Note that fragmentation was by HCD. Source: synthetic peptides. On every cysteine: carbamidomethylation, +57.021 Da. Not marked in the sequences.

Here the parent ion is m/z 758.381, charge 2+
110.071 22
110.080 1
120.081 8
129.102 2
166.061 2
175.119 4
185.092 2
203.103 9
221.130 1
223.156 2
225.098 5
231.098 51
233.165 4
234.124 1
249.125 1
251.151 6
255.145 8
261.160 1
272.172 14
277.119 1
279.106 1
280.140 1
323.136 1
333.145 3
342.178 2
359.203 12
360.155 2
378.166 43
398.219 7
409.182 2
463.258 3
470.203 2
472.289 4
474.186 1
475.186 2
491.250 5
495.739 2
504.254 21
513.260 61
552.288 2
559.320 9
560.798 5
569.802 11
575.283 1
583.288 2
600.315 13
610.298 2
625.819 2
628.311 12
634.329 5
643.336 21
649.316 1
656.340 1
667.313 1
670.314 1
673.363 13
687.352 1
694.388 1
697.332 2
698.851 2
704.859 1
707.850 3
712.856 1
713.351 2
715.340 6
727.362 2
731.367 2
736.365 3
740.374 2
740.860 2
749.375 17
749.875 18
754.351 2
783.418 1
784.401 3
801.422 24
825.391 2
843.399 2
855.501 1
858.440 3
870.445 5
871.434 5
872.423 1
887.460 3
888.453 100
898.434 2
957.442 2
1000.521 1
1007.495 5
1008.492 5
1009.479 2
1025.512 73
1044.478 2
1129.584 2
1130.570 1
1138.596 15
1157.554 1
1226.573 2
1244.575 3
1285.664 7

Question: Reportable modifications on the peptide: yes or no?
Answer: No.

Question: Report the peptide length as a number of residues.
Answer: Length: 13 residues.

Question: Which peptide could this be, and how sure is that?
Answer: TEFLHSQNSLSPR
Posterior probability: 0.99

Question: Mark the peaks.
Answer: y1 (175.12), y2 (272.17), y3 (359.20), y4 (472.29), y5 (559.32), y6 (673.36), y7 (801.42), y8 (888.45), y9 (1025.51), y9 2+ (513.26), y10 (1138.60), y10 2+ (569.80), y11 (1285.66), y11 2+ (643.34), b2 (231.10), b3 (378.17), b4 (491.25), b5 (628.31), b6 (715.34), b7 (843.40), b8 (957.44), b9 (1044.48), b10 (1157.55), y2-NH3 (255.15), y3-NH3 (342.18), y6-NH3 (656.34), y7-H2O (783.42), y7-NH3 (784.40), y8-H2O (870.45), y8-NH3 (871.43), y9-H2O (1007.50), y9-NH3 (1008.49), y9-H2O 2+ (504.25), y10-H2O 2+ (560.80), y11-H2O 2+ (634.33), y12-H2O 2+ (698.85), b3-H2O (360.16), b5-H2O (610.30), b6-H2O (697.33), b7-H2O (825.39), b11-H2O (1226.57), a2 (203.10), a4 (463.26), a5 (600.32), prec-H2O 2+ (749.38), SP internal (185.09), LH-CO internal (223.16), HS internal (225.10), FL-CO internal (233.17), EF-CO internal (249.13), LH internal (251.15), FL internal (261.16), EF internal (277.12), FLH internal (398.22), imm. H (110.07), imm. F (120.08), prec-H2O 2+ isotope (749.88)